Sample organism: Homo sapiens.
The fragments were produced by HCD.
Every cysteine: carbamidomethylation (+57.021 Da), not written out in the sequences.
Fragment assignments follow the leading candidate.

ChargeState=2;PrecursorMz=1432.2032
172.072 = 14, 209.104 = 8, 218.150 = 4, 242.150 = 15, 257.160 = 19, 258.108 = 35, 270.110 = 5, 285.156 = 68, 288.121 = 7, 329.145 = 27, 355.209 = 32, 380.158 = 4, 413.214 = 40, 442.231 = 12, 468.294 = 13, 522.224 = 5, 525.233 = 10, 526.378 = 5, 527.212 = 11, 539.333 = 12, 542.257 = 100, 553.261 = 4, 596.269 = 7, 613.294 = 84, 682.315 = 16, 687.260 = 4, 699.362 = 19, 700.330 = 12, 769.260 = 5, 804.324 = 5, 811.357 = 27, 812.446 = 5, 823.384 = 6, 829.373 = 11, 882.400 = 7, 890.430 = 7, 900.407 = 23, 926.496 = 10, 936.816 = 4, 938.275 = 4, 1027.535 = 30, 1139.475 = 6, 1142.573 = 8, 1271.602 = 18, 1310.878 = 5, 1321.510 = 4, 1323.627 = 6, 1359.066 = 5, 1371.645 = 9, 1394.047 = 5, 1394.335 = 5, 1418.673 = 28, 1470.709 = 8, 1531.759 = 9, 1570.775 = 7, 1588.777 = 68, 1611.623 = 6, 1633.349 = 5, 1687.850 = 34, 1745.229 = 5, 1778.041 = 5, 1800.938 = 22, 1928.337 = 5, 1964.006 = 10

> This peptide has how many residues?
It contains 26 residues.

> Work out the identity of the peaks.
b2 at 172.072, HA internal at 209.104, y2 at 218.150, LQ internal at 242.150, a3 at 257.160, QE internal at 258.108, EAS-H2O internal at 270.110, b3 at 285.156, EAS internal at 288.121, QEA internal at 329.145, y3 at 355.209, b4 at 413.214, ALQE internal at 442.231, y4 at 468.294, b5-NH3 at 525.233, y5 at 539.333, b5 at 542.257, b6-NH3 at 596.269, b6 at 613.294, b7-H2O at 682.315, y6 at 699.362, b7 at 700.330, b8-H2O at 811.357, y7 at 812.446, b8 at 829.373, b9-H2O at 882.400, b9 at 900.407, y8 at 926.496, y9 at 1027.535, y10 at 1142.573, y11 at 1271.602, b24++ at 1323.627, y12 at 1418.673, y13 at 1531.759, y14-H2O at 1570.775, y14 at 1588.777, y15 at 1687.850, y16 at 1800.938, y17 at 1964.006

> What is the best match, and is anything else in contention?
[Carbamyl]-GALQEASEAYLVGLFEDTNLCAIHAK [secure, 99%]

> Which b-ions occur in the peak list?
b2, b3, b4, b5, b6, b7, b8, b9 and b24.

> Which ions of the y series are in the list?
y2, y3, y4, y5, y6, y7, y8, y9, y10, y11, y12, y13, y14, y15, y16 and y17.

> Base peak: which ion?
The annotation at m/z 542.257 is b5, which stands for the first 5 residues (GALQE), charge 1+.

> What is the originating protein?
Histone H3.3 (H3-3A, P84243), residues 91 to 116.